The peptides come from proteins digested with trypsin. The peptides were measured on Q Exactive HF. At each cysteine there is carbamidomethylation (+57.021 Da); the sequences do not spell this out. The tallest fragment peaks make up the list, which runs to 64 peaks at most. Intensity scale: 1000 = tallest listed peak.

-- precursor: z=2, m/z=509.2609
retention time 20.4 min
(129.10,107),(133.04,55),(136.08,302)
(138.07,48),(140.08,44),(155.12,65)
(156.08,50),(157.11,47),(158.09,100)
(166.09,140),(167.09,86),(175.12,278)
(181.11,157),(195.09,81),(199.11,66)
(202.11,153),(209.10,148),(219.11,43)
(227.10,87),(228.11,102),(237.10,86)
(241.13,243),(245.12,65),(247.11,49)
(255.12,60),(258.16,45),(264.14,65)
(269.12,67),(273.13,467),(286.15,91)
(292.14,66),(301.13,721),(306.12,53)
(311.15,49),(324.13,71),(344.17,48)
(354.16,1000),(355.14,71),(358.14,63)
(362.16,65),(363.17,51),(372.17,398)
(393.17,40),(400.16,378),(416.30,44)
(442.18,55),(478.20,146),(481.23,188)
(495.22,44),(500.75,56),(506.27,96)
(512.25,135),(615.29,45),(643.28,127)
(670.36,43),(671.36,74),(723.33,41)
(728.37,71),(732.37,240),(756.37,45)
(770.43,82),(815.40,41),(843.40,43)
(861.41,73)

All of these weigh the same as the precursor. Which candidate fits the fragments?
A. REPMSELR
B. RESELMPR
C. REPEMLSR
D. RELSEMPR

C, i.e. REPEMLSR. Matched b and y ions: 5 for A, 5 for B, 9 for C and 5 for D.

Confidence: 0.99
Fragment annotation:
- y1-H2O, 157.11
- y1-NH3, 158.09
- y1, 175.12
- y2-NH3, 245.12
- a2, 258.16
- b2-NH3, 269.12
- b2, 286.15
- b4-NH3, 495.22
- p-NH3++, 500.75
- y4, 506.27
- b4, 512.25
- a5, 615.29
- b5, 643.28
- a6, 728.37
- y6, 732.37
- b6, 756.37
- b7, 843.40
- y7, 861.41